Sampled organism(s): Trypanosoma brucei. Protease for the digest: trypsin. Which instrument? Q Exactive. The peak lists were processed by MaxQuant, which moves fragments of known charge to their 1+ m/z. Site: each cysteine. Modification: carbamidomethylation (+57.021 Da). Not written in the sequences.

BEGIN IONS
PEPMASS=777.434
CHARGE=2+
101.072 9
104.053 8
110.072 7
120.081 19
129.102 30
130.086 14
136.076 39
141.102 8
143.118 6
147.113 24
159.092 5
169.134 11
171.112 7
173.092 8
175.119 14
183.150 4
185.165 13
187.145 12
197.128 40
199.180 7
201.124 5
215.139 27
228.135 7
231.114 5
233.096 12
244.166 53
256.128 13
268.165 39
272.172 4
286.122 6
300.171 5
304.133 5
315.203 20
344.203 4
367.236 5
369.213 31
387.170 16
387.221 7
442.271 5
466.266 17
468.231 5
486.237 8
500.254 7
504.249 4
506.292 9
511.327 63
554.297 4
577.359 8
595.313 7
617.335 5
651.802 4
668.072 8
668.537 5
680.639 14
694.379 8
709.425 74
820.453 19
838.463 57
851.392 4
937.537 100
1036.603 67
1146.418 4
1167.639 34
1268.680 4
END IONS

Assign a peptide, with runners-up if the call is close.
LTATMVVEPTPVAPK [very strong]

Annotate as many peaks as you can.
M immonium = 104.053, y1-H2O = 129.102, y1-NH3 = 130.086, internal VA-CO = 143.118, y1 = 147.113, internal VA = 171.112, internal TA = 173.092, a2 = 187.145, b2-H2O = 197.128, b2 = 215.139, internal MV = 231.114, internal TM = 233.096, y2 = 244.166, b3-H2O = 268.165, internal ATM-H2O = 286.122, internal ATM = 304.133, y3 = 315.203, b4-H2O = 369.213, b4 = 387.221, internal PTPVA = 466.266, b5-H2O = 500.254, y5 = 511.327, b6 = 617.335, y7 = 709.425, y8-H2O = 820.453, y8 = 838.463, y9 = 937.537, y10 = 1036.603, y11 = 1167.639, y12 = 1268.680

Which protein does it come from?
Cilia- and flagella-associated protein 36 (Tb10.70.1130, Q38B23), residues 246 to 260.

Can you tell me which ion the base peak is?
The m/z 937.537 peak is y9, meaning the last 9 residues (VEPTPVAPK), charge 1+.

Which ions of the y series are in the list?
y1, y2, y3, y5, y7, y8, y9, y10, y11 and y12.